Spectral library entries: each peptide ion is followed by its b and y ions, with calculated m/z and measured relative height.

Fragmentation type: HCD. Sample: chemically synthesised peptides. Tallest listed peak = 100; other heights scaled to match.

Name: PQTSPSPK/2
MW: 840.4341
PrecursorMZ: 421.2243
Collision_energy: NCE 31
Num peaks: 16
147.113 15 y1
214.629 1 y4++
226.119 59 b2
244.166 57 y2
258.145 2 y5++
308.669 1 y6++
327.166 8 b3
331.198 9 y3
414.198 7 b4
428.250 23 y4
511.251 2 b5
515.282 19 y5
598.283 19 b6
616.330 100 y6
695.336 1 b7
744.389 57 y7

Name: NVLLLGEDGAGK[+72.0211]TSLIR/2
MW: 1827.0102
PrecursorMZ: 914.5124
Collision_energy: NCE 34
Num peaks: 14
175.119 35 y1
214.119 91 b2
288.203 7 y2
327.203 100 b3
440.287 30 b4
488.319 8 y4
589.367 10 y5
846.504 13 y7
974.563 33 y9
1089.590 19 y10
1218.632 10 y11
1275.654 59 y12
1388.738 20 y13
1501.822 9 y14

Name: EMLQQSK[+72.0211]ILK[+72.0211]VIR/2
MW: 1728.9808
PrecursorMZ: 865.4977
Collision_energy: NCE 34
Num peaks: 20
175.119 31 y1
261.090 49 b2
288.203 22 y2
374.174 9 b3
387.271 35 y3
502.233 5 b4
587.388 39 y4
614.885 1 y9++
630.292 2 b5
678.914 1 y10++
700.472 53 y5
717.324 1 b6
813.556 49 y6
917.440 1 b7
1013.672 36 y7
1030.524 1 b8
1100.704 100 y8
1228.762 82 y9
1356.821 35 y10
1469.905 9 y11

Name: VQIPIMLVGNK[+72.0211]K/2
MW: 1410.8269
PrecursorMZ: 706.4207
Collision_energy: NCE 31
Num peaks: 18
147.113 5 y1
228.134 100 b2
341.218 5 b3
347.229 2 y2
438.271 1 b4
461.272 2 y3
518.293 14 y4
536.315 6 y9++
592.857 3 y10++
617.362 10 y5
682.396 2 b6
730.446 10 y6
795.480 1 b7
861.486 13 y7
974.570 5 y8
1071.623 49 y9
1184.707 7 y10
1312.766 1 y11

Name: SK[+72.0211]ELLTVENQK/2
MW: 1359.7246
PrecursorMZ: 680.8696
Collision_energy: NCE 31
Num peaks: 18
147.113 35 y1
275.171 6 y2
288.155 100 b2
322.187 3 b5++
389.214 21 y3
416.232 3 y7++
417.198 81 b3
518.257 37 y4
530.282 18 b4
537.295 2 y9++
617.325 42 y5
637.354 24 y10++
643.366 9 b5
718.373 66 y6
744.414 2 b6
831.457 58 y7
944.541 33 y8
1073.584 37 y9

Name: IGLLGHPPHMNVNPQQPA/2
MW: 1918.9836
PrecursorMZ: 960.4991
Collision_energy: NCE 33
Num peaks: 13
187.108 72 y2
284.197 26 b3
315.166 18 y3
540.278 25 y5
584.308 20 b11++
591.361 64 b6
690.864 99 b13++
803.420 27 b15++
922.526 20 b9
1053.566 20 b10
1167.609 21 b11
1266.678 31 b12
1380.720 100 b13

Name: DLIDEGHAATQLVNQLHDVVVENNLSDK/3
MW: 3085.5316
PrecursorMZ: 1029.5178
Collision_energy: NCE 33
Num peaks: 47
147.113 63 y1
229.118 100 b2
262.140 47 y2
342.202 28 b3
349.172 86 y3
457.229 9 b4
462.256 29 y4
576.299 9 y5
632.812 29 b12++
682.346 8 b13++
684.841 40 y12++
690.342 43 y6
780.352 51 b7
803.397 31 b15++
819.384 58 y7
851.389 51 b8
859.939 12 b16++
862.434 12 y15++
911.968 13 y16++
918.453 84 y8
922.427 42 b9
928.469 10 b17++
968.510 10 y17++
985.982 35 b18++
1017.521 74 y9
1023.474 26 b10
1032.540 10 y18++
1035.516 48 b19++
1083.063 11 y19++
1085.050 36 b20++
1116.589 48 y10
1118.582 30 y20++
1134.585 21 b21++
1151.533 49 b11
1154.101 30 y21++
1199.106 17 b22++
1231.616 84 y11
1264.617 59 b12
1315.662 10 y24++
1363.685 36 b13
1368.675 84 y12
1369.691 70 b25++
1477.728 14 b14
1481.759 20 y13
1605.787 18 b15
1718.871 12 b16
1723.861 13 y15